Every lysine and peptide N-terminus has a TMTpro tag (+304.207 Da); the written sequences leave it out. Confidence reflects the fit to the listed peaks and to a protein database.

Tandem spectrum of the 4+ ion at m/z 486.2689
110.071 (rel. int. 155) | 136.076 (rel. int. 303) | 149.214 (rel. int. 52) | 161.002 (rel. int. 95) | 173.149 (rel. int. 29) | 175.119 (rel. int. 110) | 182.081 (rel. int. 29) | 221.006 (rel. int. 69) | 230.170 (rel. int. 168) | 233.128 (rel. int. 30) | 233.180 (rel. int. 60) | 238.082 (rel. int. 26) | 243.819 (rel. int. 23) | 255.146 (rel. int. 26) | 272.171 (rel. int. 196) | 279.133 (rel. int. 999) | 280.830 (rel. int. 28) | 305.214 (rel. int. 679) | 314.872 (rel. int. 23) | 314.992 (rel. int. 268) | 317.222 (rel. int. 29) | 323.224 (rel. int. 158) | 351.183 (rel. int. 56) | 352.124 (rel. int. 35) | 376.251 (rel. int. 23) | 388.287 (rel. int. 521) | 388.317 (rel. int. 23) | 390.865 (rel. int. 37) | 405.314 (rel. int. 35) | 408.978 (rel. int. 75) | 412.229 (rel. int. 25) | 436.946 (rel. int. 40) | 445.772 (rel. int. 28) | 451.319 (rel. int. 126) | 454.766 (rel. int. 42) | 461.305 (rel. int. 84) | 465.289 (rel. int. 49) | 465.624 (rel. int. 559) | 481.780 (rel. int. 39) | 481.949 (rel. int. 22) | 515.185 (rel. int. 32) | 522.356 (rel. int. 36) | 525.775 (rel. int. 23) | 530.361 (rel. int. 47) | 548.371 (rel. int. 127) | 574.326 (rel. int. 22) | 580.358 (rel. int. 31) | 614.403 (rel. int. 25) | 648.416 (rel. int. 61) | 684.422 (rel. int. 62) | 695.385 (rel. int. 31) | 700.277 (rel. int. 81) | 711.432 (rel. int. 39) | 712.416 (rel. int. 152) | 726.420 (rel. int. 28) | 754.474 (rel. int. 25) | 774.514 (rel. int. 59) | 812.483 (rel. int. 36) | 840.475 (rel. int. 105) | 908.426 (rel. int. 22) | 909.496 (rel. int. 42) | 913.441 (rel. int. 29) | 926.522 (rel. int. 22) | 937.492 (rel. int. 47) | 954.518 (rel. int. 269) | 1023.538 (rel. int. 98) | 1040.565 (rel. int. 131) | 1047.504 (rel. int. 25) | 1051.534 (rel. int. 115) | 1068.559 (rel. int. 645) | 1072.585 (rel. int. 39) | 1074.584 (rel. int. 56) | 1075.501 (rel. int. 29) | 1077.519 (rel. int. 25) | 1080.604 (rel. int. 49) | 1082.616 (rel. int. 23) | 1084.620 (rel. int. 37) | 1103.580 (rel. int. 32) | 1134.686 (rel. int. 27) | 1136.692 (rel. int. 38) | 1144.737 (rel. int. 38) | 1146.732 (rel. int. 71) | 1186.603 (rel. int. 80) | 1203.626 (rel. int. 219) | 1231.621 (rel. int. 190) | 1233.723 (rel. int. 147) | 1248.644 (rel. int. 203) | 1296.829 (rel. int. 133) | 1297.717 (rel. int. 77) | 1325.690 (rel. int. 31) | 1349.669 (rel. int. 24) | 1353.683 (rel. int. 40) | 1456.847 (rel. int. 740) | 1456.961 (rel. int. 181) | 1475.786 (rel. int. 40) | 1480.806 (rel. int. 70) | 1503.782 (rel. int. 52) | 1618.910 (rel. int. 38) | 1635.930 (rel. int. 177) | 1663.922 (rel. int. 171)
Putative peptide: RGGHQNNYKPY 0.99
PTMs: only the fixed ones | Molecular formula: C74[13C]14H134N22[15N]4O23 | Calculated monoisotopic mass: 1941.0466 Da | Bond coverage: 7 of 10 | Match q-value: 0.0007 | Source protein: Heterogeneous nuclear ribonucleoprotein A/B (Hnrnpab, Q99020) | Protein positions: 275-285 | Organism: Mus musculus | Residues the ladder does not order: R1-H4
Identified fragments:
ion	m/z
y2	279.133
tag ion	305.214
b7	1068.559
immonium Y	136.076
b6	954.518
a8	1203.626
b8	1231.621
a9	1635.930
b9	1663.922
immonium H	110.071
b4	712.416
a7	1040.565
b7-NH3	1051.534
b5	840.475
a4	684.422
b6-NH3	937.492
y3	711.432
a5	812.483
b4-NH3	695.385
y1	182.081
b5^3	280.830
b5-NH3^2	412.229
b7-H2O^2	525.775
a6	926.522

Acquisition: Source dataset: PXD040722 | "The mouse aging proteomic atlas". Sample species: Mus musculus. Recorded for this sample: strain: C57BL/6J; genotype: wild type; mixed in run: ages 6, 15, 24 and 30 months. Enzyme: trypsin. Data were collected on Orbitrap Fusion Lumos.